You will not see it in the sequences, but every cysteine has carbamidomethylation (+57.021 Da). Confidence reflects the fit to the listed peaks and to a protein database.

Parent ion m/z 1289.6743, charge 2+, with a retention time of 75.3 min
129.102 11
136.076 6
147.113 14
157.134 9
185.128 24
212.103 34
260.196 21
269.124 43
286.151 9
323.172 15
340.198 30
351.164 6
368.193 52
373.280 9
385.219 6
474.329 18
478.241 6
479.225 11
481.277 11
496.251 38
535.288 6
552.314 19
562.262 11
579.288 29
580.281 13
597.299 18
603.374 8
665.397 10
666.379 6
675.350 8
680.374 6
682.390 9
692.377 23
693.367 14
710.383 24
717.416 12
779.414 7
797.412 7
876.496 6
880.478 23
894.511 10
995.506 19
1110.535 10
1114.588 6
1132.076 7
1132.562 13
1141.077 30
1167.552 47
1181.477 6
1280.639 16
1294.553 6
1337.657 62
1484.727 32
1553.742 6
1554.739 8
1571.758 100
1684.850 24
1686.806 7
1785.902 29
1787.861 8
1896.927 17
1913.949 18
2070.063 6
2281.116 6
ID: IAIPNGVQTISFGLGDDYNETILK
Posterior probability: 0.99
Modifications: none; Molecular formula: C116H184N28O38; Calculated mass: 2577.3326 Da; Error: +0.5 ppm; Matched intensity: 73%; Measured neutral mass: 2577.334 Da
What each peak is:
| m/z | ion |
|---|---|
| 1571.758 | y14 |
| 1337.657 | y12 |
| 368.193 | int(PNGV) |
| 1167.552 | y10 |
| 269.124 | int(PNG) |
| 496.251 | int(PNGVQ) |
| 212.103 | int(PN) |
| 1484.727 | y13 |
| 1141.077 | y21++ |
| 1785.902 | y16 |
| 185.128 | b2 |
| 1684.850 | y15 |
| 880.478 | y7 |
| 260.196 | y2 |
| 995.506 | y8 |
| 1913.949 | y17 |
| 597.299 | int(PNGVQT) |
| 474.329 | y4 |
| 1896.927 | y17-NH3 |
| 1280.639 | y11 |
| 147.113 | y1 |
| 1132.562 | y21-NH3++ |
| 717.416 | y6 |
| 129.102 | y1-H2O |
| 665.397 | b7 |
| 1110.535 | y9 |
| 894.511 | b9 |
| 373.280 | y3 |
| 157.134 | a2 |
| 603.374 | y5 |
| 1554.739 | y14-NH3 |
| 1132.076 | y21-H2O++ |
| 876.496 | b9-H2O |
| 2070.063 | y19 |
| 1553.742 | y14-H2O |
| 2281.116 | y21 |
| 136.076 | imm Y |

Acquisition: Recorded for this sample: organism: Metallosphaera javensis and Candidatus Micrarchaeota ARM-1; material: whole cells; treatment: co-culture with symbiont ARM-1. Digestion enzyme: trypsin. How were the spectra acquired? On Orbitrap Exploris 480, using HCD.